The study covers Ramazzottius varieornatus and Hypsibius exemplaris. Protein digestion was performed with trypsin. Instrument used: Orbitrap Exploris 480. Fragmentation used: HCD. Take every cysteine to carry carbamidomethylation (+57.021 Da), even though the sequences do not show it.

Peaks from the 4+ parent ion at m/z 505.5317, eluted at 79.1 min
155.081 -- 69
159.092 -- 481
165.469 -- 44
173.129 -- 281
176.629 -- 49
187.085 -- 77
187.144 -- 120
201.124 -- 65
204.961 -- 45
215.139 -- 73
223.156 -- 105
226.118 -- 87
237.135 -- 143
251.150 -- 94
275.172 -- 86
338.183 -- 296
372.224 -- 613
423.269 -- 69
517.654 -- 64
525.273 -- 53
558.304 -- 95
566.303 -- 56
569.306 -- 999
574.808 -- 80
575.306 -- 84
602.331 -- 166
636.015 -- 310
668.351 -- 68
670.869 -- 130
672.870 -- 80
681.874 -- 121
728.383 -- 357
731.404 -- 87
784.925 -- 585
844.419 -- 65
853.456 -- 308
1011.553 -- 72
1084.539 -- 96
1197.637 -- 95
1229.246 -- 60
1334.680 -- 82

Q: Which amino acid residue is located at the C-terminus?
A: K, lysine.

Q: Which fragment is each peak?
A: 275.172 y3+ +GAK, 372.224 y4+ +P, 558.304 y5+ +W, 670.869 y12++, 728.383 y13++ +D, 784.925 y14++ +L, 853.456 y15++ +H, 569.306 y15+++, 602.331 y16+++ +V, 636.015 y17+++ +T, 215.139 b2+ +IT, 574.808 b10++, 681.874 b12++ +LT, 731.404 b13++ +V, 201.124 y2-NH3+, 672.870 b12-H2O++, 187.144 a2+, 155.081 int(PG), 223.156 int(HL-CO), 226.118 int(PGA), 237.135 int(VH), 251.150 int(HL), 338.183 int(TVH), 159.092 Imm-W, 575.306 b10++ M+1

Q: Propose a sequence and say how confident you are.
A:
1. ITVHLDTDRPLTVWPGAK, 99%

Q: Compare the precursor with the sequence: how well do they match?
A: Theoretical m/z 505.5310; mass error +1.4 ppm.

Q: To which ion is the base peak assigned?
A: The ion y15+++ gives the peak at m/z 569.306; it corresponds to the last 15 residues (HLDTDRPLTVWPGAK), charge 3+.

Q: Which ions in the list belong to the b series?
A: b2, b10, b12 and b13.